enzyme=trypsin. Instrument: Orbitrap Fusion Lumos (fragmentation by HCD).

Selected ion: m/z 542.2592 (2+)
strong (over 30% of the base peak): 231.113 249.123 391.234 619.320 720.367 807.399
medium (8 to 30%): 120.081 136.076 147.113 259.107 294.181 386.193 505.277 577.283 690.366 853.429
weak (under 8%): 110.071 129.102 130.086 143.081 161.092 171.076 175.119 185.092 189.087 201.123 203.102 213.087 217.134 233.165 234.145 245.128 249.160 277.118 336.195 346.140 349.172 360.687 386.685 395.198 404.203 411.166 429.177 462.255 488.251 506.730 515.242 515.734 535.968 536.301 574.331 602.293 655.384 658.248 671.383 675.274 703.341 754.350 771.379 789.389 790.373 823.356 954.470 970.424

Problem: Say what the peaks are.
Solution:
m/z 147.113: y1
m/z 294.181: y2
m/z 391.234: y3
m/z 505.277: y4
m/z 619.320: y5
m/z 720.367: y6
m/z 360.687: y6 2+
m/z 807.399: y7
m/z 404.203: y7 2+
m/z 954.470: y8
m/z 277.118: b2
m/z 129.102: y1-H2O
m/z 130.086: y1-NH3
m/z 488.251: y4-NH3
m/z 602.293: y5-NH3
m/z 703.341: y6-NH3
m/z 789.389: y7-H2O
m/z 790.373: y7-NH3
m/z 395.198: y7-H2O 2+
m/z 259.107: b2-H2O
m/z 346.140: b3-H2O
m/z 675.274: b6-H2O
m/z 249.123: a2
m/z 161.092: ST-CO internal
m/z 171.076: ST-H2O internal
m/z 189.087: ST internal
m/z 217.134: PF-CO internal
m/z 245.128: PF internal
m/z 120.081: immonium F

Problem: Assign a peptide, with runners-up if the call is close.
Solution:
  EFSTNNPFK (very high)